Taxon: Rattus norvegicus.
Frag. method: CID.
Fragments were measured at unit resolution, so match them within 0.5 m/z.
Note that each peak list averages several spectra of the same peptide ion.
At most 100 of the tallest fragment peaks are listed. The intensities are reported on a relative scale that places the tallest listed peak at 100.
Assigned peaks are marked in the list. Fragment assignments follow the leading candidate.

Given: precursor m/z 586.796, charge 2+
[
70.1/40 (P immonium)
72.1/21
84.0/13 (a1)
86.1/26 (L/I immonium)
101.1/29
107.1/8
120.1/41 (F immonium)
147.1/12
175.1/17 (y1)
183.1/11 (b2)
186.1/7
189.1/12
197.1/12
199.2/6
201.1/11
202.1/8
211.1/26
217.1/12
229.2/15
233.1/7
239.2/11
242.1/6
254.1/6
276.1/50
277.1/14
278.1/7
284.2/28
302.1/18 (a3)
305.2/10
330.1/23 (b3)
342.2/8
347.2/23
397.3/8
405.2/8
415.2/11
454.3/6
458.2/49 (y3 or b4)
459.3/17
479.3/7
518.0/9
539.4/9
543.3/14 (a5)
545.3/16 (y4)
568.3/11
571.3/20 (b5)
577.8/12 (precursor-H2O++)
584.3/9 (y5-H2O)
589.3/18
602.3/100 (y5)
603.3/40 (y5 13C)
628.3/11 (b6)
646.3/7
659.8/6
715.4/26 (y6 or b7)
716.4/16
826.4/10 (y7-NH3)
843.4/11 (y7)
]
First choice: Q(pyro)AFQIGSPWR - 99%
Mods: cyclisation to pyroglutamate on Q1
Formula: C55H77N15O14